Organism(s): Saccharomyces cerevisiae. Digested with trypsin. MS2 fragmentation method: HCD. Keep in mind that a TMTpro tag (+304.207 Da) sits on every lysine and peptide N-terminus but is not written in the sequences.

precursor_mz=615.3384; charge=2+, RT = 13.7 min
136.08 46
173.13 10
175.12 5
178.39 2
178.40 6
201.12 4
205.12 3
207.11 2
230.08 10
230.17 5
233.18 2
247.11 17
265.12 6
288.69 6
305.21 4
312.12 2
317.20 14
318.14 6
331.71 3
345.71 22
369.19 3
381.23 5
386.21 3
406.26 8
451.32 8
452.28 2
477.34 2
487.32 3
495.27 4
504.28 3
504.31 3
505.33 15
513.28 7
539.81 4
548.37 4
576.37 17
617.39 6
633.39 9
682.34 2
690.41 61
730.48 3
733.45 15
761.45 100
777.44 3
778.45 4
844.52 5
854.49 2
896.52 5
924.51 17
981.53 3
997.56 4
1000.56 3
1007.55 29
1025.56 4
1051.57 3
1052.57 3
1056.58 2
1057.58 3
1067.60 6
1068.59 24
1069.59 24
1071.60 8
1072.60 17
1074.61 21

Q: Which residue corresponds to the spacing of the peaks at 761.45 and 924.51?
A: Gap: 163.06 | Match: tyrosine (Y) | Residue mass: 163.06

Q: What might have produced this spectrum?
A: TVAGGAYTVS (prob. 99%)

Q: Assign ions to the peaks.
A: 205.12 is y2; 406.26 is b1; 505.33 is b2; 576.37 is b3; 633.39 is b4; 690.41 is b5; 761.45 is b6; 924.51 is b7; 1025.56 is b8; 487.32 is b2-18; 1007.55 is b8-18; 477.34 is a2; 548.37 is a3; 733.45 is a6; 896.52 is a7; 997.56 is a8; 173.13 is internal-TV-28; 201.12 is internal-TV; 247.11 is internal-YT-18; 265.12 is internal-YT; 136.08 is Imm-Y; 305.21 is intact tag

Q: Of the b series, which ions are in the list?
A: b1, b2, b3, b4, b5, b6, b7 and b8.

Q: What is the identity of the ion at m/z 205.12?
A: m/z 205.12 is due to y2, that is, the last 2 residues (VS), charge 1+.